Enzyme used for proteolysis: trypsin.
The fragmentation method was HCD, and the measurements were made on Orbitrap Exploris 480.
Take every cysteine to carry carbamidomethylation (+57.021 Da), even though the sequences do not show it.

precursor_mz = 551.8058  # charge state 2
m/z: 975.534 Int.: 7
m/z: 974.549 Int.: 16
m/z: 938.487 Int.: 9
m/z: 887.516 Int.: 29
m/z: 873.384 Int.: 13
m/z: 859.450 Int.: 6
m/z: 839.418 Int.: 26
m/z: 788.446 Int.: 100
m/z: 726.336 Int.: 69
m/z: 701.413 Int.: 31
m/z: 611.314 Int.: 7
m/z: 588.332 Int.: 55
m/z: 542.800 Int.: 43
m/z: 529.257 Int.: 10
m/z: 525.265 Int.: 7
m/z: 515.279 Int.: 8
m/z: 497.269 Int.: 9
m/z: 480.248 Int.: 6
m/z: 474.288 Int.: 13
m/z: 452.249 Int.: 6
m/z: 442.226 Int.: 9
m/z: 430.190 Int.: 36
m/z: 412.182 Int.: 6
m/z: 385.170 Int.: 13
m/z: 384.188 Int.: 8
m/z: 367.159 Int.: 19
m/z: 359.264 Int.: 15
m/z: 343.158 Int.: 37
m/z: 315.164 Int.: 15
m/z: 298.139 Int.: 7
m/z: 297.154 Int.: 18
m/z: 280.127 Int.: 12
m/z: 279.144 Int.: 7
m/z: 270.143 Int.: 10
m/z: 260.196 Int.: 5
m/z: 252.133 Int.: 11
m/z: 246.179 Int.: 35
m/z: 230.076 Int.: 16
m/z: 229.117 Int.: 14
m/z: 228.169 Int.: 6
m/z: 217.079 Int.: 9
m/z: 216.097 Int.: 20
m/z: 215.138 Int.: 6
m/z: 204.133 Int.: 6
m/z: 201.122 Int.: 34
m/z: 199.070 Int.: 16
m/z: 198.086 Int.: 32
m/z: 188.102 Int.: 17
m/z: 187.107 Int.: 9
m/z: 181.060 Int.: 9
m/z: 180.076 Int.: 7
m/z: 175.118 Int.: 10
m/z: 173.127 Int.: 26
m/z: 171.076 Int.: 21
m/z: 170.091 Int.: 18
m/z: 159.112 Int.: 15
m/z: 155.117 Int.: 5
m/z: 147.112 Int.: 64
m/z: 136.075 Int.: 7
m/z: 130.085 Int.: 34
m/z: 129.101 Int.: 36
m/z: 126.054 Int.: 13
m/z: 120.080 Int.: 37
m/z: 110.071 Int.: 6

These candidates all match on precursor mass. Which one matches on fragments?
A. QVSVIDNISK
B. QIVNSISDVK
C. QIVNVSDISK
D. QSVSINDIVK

Choose D, QSVSINDIVK.

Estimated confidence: near certain, 99%
Matched peaks:
  788.446 y7
  726.336 b7-H2O
  147.112 y1
  588.332 y5
  542.800 p-H2O^2+
  343.158 int(IND)
  430.190 int(SIND)
  129.101 y1-H2O
  246.179 y2
  201.122 int(SI)
  130.085 y1-NH3
  198.086 b2-H2O
  701.413 y6
  887.516 y8
  173.127 int(SI-CO)
  839.418 b8-H2O
  216.097 b2
  297.154 b3-H2O
  188.102 a2
  199.070 b2-NH3
  974.549 y9
  230.076 int(ND)
  359.264 y3
  159.112 int(SV-CO)
  315.164 b3
  229.117 int(DI)
  474.288 y4
  385.170 b4-NH3
  442.226 int(NDIV)
  187.107 int(SV)
  497.269 b5-H2O
  938.487 b9-H2O
  515.279 b5
  384.188 b4-H2O
  611.314 b6-H2O
  298.139 b3-NH3
  228.169 y2-H2O